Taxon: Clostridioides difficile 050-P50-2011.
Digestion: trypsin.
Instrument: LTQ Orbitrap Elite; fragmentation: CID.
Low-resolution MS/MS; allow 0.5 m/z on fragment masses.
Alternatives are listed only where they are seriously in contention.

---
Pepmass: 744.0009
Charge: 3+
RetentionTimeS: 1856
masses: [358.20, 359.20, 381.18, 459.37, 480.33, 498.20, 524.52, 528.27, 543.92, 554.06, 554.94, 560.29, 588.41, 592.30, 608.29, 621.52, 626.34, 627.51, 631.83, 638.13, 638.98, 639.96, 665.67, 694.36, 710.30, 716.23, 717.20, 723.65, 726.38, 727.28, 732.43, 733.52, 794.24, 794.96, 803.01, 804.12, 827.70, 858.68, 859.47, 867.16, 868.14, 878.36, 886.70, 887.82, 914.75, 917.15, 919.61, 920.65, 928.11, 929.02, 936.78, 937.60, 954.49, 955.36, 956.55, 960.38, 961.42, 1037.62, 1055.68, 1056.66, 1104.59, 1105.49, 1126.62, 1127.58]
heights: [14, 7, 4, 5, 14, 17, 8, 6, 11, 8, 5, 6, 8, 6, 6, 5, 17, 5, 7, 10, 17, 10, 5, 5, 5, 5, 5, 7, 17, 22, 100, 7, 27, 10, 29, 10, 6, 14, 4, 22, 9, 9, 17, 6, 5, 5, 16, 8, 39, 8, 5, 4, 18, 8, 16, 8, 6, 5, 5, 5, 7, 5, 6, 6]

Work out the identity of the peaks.
- 358.20: y3 +PNK
- 459.37: y4 +T
- 560.29: y5 +T
- 732.43: y7 +GD
- 524.52: y10++ +SNN
- 1104.59: y11 +G
- 588.41: y12++ +A
- 638.98: y13++ +T
- 803.01: y17++
- 867.16: y18++ +Q
- 498.20: b5
- 626.34: b6 +Q
- 954.49: b10
- 528.27: b11++ +T
- 1126.62: b12 +A
- 592.30: b13++ +G
- 886.70: b19++
- 543.92: y11-H2O++
- 381.18: b4-H2O
- 480.33: b5-H2O
- 608.29: b6-H2O
- 928.11: b20-H2O++
- 627.51: b6 iso1
- 733.52: y7 iso1
- 955.36: b10 iso1
- 1105.49: y11 iso1

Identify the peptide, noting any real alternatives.
- EGDPVQGDGVTAGSNNGDTTPNK [99%]

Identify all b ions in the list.
b5, b6, b10, b11, b12, b13 and b19.

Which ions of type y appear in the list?
y3, y4, y5, y7, y10, y11, y12, y13, y17 and y18.